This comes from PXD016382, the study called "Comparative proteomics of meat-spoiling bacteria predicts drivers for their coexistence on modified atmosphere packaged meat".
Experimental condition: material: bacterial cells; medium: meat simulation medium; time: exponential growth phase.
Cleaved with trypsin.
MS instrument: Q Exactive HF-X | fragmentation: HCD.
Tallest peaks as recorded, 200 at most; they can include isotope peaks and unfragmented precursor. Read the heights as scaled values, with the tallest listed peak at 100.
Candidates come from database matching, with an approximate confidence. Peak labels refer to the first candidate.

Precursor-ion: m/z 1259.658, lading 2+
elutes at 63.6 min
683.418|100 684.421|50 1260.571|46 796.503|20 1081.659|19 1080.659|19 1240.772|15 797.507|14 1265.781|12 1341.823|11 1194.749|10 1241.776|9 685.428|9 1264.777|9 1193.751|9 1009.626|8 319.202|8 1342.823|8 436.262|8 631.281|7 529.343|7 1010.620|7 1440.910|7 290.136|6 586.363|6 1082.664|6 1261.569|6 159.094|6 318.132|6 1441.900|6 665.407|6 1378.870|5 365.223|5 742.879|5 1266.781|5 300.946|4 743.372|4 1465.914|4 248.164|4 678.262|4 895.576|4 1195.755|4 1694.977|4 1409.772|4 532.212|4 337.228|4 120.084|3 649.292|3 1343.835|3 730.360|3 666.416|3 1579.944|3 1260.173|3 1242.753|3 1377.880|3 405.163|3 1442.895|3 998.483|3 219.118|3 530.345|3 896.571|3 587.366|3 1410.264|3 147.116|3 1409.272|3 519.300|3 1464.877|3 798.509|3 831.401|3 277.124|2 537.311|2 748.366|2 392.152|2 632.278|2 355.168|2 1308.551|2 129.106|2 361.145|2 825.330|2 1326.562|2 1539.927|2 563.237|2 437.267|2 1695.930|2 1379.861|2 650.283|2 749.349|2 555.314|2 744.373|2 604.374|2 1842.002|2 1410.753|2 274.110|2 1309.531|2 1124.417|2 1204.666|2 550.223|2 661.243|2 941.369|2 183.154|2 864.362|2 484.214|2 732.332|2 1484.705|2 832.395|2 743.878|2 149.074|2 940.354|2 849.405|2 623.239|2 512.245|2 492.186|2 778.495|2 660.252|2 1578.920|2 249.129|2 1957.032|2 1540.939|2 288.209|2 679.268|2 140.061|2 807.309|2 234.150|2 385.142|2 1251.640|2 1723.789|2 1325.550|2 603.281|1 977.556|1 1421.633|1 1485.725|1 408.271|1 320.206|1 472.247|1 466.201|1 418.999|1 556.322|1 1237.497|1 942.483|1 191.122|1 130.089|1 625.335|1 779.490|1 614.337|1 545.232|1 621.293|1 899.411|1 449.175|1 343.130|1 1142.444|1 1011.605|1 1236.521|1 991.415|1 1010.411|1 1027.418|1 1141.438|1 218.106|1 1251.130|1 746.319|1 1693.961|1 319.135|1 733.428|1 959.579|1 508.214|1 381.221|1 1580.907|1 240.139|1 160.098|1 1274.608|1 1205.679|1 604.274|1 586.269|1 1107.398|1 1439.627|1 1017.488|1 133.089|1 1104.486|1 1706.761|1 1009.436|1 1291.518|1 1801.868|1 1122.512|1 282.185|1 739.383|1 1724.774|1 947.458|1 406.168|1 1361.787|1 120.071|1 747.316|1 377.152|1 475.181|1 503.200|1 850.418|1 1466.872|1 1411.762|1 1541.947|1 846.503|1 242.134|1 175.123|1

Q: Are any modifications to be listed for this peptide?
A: No, none.

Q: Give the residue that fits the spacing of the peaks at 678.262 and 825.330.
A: Difference 147.068, in line with phenylalanine (F) (residue mass 147.068).

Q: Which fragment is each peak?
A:
* 683.42 = y7
* 684.42 = y7 13C
* 796.50 = y8
* 1081.66 = y11 13C
* 1080.66 = y11
* 797.51 = y8 13C
* 1265.78 = y13 13C
* 1194.75 = y12 13C
* 685.43 = y7 13C2
* 1264.78 = y13
* 1193.75 = y12
* 1009.63 = y10
* 319.20 = y3
* 436.26 = internal-PGPIA
* 529.34 = y5
* 1010.62 = y10 13C
* 290.14 = a2
* 586.36 = y6
* 1082.66 = y11 13C2
* 159.09 = imm W
* 318.13 = b2
* 665.41 = y7-H2O
* 365.22 = internal-LPGP
* 1266.78 = y13 13C2
* 248.16 = y2
* 678.26 = b6
* 895.58 = y9
* 1195.76 = y12 13C2
* 120.08 = imm F
* 666.42 = y7-H2O 13C
* 1377.88 = y14
* 405.16 = b3
* 530.35 = y5 13C
* 587.37 = y6 13C
* 147.12 = y1
* 1464.88 = y15
* 798.51 = y8 13C2
* 537.31 = internal-PGPIAT
* 1308.55 = b12-NH3
* 129.11 = y1-H2O
* 825.33 = b7
* 1326.56 = b12 13C
* 563.24 = b5
* 437.27 = internal-PGPIA 13C
* 1124.42 = b10-NH3
* 940.35 = b8
* 492.19 = b4
* 778.50 = y8-H2O
* 660.25 = b6-H2O
* 1578.92 = y16
* 679.27 = b6 13C
* 807.31 = b7-H2O
* 1251.64 = precursor-NH3(2+) 13C
* 1325.55 = b12
* 1421.63 = b13-NH3
* 320.21 = y3 13C
* 1237.50 = b11-NH3
* 130.09 = y1-NH3
* 545.23 = b5-H2O
* 449.18 = internal-ADFD
* 1142.44 = b10 13C
* 1236.52 = b11-H2O
* 1141.44 = b10
* 1251.13 = precursor-NH3(2+)
* 1693.96 = y17
* 319.14 = b2 13C
* 160.10 = imm W 13C
* 282.19 = internal-PIA
* 406.17 = b3 13C
* 377.15 = internal-FDN

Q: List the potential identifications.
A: WMSSADFDNSLAIANVLPGPIATK
Match probability: 0.99
Could also be: n/a

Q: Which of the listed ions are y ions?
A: y1, y2, y3, y5, y6, y7, y8, y9, y10, y11, y12, y13, y14, y15, y16 and y17.

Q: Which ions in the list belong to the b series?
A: b2, b3, b4, b5, b6, b7, b8, b10 and b12.